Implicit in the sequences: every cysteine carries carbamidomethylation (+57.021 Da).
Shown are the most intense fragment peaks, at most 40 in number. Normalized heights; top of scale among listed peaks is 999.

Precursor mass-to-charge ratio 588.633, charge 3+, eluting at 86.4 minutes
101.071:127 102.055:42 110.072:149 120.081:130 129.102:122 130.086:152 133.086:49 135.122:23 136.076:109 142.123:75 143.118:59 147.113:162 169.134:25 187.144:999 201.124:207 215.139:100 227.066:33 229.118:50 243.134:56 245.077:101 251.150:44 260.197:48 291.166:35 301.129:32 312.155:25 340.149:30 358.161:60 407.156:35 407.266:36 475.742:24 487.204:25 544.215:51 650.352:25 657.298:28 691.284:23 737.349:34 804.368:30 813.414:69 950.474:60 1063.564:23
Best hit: TIEDLELHYQDFIK - 0.99
Calculated mass: 1762.8778 Da
Backbone bonds with an ion: 8 of 13
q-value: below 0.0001
Protein: Desmoplakin (Dsp, E9Q557)
Taxon: Mus musculus
Annotated peaks:
m/z 101.071: immonium Q
m/z 102.055: immonium E
m/z 110.072: immonium H
m/z 120.081: immonium F
m/z 129.102: y_1-H2O
m/z 130.086: y_1-NH3
m/z 136.076: immonium Y
m/z 147.113: y_1
m/z 187.144: a_2
m/z 201.124: internal-DL-CO
m/z 215.139: b_2
m/z 227.066: internal-ED-H2O
m/z 229.118: internal-DL
m/z 243.134: internal-IE
m/z 245.077: internal-ED
m/z 251.150: internal-LH
m/z 260.197: y_2
m/z 301.129: internal-HY
m/z 340.149: internal-IED-H2O
m/z 358.161: internal-IED
m/z 407.156: internal-YQD
m/z 407.266: y_3
m/z 475.742: y_7(2+)
m/z 487.204: internal-EDLE
m/z 544.215: internal-HYQD
m/z 650.352: y_5
m/z 813.414: y_6
m/z 950.474: y_7
m/z 1063.564: y_8

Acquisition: Biological source: Mus musculus. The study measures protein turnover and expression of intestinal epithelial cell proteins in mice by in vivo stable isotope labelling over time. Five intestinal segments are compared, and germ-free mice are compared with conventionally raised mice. Sample details: fraction: SAX fraction pH 3. Digested with trypsin. Fragmentation used: HCD.